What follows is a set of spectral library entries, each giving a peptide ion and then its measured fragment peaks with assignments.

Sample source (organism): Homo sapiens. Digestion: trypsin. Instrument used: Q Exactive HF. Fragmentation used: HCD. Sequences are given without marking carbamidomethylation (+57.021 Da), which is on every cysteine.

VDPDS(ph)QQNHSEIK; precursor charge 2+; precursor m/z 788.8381
(129.103, 15.19) y1-H2O;
(130.087, 10.06) y1-NH3;
(147.113, 23.73) y1;
(169.098, 5.30);
(185.092, 4.12) int. DP-CO;
(187.108, 7.24) a2;
(198.982, 3.08);
(198.988, 6.90);
(213.087, 11.80) int. DP;
(215.103, 8.35) b2;
(242.187, 1.66) y2-H2O;
(260.197, 30.74) y2;
(282.109, 4.04);
(371.230, 4.39) y3-H2O;
(389.240, 4.95) y3;
(410.168, 5.08);
(438.684, 2.76);
(476.272, 17.53) y4;
(494.200, 4.09);
(503.206, 15.84);
(509.242, 2.78);
(517.756, 3.52);
(518.246, 6.80);
(526.760, 39.04) y9-H3PO4(2+);
(538.226, 2.77);
(543.189, 4.17);
(552.194, 5.34);
(559.747, 8.99);
(575.760, 3.57);
(584.274, 12.83) y10-H3PO4(2+);
(613.331, 9.56) y5;
(615.283, 3.60);
(623.795, 13.15);
(624.288, 16.42);
(632.800, 100.00) y11-H3PO4(2+);
(641.806, 5.39);
(672.784, 3.45) y11-H2O(2+);
(681.309, 3.39);
(681.787, 18.76) y11(2+);
(690.313, 8.13) y12-H3PO4(2+);
(719.285, 2.75);
(727.374, 12.23) y6;
(739.806, 2.89);
(777.290, 3.71);
(793.324, 7.12);
(838.408, 3.16) y7-NH3;
(855.434, 6.99) y7;
(876.359, 3.47);
(906.408, 5.09);
(908.353, 3.04);
(966.464, 3.16) y8-NH3;
(983.492, 2.81) y8;
(988.378, 3.75);
(1005.403, 12.48);
(1021.432, 2.89);
(1035.486, 6.99);
(1052.513, 9.17) y9-H3PO4;
(1103.380, 3.63);
(1118.484, 7.21);
(1136.495, 3.01);
(1150.507, 4.07);
(1167.540, 11.58) y10-H3PO4;
(1264.594, 11.75) y11-H3PO4
Confidence in the match: very strong